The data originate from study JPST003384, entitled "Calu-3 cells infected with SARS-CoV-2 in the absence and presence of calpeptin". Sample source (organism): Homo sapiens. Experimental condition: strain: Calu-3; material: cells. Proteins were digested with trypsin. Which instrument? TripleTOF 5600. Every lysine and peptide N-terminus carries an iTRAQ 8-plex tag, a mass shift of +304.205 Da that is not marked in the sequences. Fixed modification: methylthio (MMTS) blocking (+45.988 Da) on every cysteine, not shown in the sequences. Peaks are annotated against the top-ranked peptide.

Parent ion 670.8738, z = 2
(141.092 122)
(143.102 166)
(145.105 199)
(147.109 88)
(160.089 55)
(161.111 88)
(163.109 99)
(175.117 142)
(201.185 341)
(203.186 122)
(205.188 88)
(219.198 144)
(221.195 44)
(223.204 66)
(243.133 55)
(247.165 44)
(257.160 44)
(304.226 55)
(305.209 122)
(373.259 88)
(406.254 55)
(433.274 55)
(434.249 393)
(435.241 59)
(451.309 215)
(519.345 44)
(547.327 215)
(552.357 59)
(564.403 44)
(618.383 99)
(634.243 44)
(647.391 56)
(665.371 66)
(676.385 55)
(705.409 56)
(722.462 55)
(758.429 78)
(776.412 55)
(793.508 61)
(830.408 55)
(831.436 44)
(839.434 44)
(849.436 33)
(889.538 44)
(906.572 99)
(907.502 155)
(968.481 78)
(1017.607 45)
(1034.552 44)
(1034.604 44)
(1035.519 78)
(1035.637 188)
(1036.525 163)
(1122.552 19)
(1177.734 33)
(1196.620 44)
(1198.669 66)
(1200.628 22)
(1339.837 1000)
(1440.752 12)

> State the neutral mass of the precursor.
1339.733 Da, which is the difference m/z − 1.00728 multiplied by 2.

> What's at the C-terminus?
R, that is, arginine.

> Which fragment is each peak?
175.117 y1 +R, 373.259 y3 +VV, 665.371 y5 +YE, 907.502 y7 +IE, 434.249 b1 +E, 676.385 b3 +IE, 839.434 b4 +Y, 968.481 b5 +E, 257.160 y2-NH3, 406.254 a1, 519.345 a2

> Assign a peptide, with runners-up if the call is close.
EIEYEVVR (confidence 0.98)

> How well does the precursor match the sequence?
m/z (calc) = 670.8718; error = +3.0 ppm.